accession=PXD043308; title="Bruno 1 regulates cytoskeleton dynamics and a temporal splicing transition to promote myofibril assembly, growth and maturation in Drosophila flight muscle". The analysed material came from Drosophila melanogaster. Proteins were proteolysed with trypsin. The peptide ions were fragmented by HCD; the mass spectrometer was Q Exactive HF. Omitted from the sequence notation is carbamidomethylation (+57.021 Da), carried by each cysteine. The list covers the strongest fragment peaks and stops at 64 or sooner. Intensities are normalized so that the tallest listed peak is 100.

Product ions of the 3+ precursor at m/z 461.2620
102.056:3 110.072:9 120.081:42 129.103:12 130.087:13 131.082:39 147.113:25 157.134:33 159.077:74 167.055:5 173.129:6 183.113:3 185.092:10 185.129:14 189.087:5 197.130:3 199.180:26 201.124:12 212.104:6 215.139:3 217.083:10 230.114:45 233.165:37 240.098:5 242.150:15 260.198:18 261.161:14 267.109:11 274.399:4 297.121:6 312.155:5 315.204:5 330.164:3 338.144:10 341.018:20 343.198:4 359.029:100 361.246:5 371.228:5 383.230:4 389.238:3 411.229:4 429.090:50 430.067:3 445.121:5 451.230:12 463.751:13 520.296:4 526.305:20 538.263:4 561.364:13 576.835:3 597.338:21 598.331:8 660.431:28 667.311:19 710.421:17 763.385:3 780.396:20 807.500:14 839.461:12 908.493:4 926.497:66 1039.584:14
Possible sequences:
  TGAIISELAHEIK, probability 99%
Chemical formula: C61H104N16O20; Error: +2.1 ppm; Matched intensity: 56%; Bond coverage: 11 of 12; Order not fixed by the main ion series: T1-G2
Assigned peaks: 159.08 -> b2, 926.50 -> y8, 230.11 -> b3, 131.08 -> a2, 157.13 -> int. AI-28, 147.11 -> y1, 597.34 -> y5, 526.31 -> y4, 260.20 -> y2, 710.42 -> y6, 242.15 -> int. GAI, 185.13 -> int. AI, 1039.58 -> y9, 463.75 -> y8(2+), 130.09 -> y1-17, 839.46 -> y7, 129.10 -> y1-18, 201.12 -> int. IS, 451.23 -> int. ELAH, 267.11 -> int. HE, 217.08 -> int. SE, 338.14 -> int. AHE, 110.07 -> immonium H, 173.13 -> int. IS-28, 212.10 -> b3-18, 189.09 -> int. SE-28, 371.23 -> y3-18, 315.20 -> a4, 312.16 -> int. ISE-18, 520.30 -> y9(2+), 908.49 -> y8-18, 343.20 -> b4, 411.23 -> y7-18(2+), 102.06 -> immonium E, 330.16 -> int. ISE, 576.84 -> y10(2+), 183.11 -> int. IS-18, 389.24 -> y3